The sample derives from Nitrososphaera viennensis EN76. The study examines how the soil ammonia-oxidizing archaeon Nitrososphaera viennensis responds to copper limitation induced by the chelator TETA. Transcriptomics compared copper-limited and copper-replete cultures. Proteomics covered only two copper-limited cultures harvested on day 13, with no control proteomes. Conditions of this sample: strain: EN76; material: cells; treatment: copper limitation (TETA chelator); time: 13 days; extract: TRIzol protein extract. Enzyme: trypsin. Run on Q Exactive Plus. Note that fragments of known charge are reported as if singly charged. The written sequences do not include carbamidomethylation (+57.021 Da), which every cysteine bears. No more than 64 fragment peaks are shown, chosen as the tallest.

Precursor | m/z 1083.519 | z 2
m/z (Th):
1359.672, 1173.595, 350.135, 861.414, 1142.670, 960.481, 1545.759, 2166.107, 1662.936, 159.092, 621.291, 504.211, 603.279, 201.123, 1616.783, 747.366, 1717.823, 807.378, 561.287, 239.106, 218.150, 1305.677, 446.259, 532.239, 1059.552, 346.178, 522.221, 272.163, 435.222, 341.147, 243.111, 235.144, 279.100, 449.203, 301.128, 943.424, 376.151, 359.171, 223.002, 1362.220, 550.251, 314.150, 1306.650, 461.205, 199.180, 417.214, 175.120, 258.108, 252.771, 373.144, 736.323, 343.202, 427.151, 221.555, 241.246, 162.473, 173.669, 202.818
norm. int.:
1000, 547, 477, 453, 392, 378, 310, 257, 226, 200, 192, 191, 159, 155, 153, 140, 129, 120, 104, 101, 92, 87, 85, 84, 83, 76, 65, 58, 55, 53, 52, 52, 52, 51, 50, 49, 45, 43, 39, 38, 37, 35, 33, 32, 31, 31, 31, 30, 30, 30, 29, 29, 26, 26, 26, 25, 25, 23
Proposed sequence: ADYVTAWWNVVNWDEVAK (99%)
Chemical formula: C102H140N24O29; Intensity explained: 69%; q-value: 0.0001; Protein: Superoxide dismutase (sodA, A0A060HP82); Organism: Nitrososphaera viennensis; Measured neutral mass: 2165.023 Da; Order not fixed by the main ion series: A1-Y3, E15-V16, A17-K18
Peaks accounted for: 218.150: y2, 446.259: y4, 561.287: y5, 747.366: y6, 861.414: y7, 960.481: y8, 1059.552: y9, 1173.595: y10, 1359.672: y11, 1545.759: y12, 1616.783: y13, 1717.823: y14, 350.135: b3, 449.203: b4, 550.251: b5, 621.291: b6, 807.378: b7, 201.123: y2-NH3, 532.239: b5-H2O, 603.279: b6-H2O, 279.100: int. DY, 301.128: int. WN, 359.171: int. TAW, 435.222: int. YVTA, 159.092: W immonium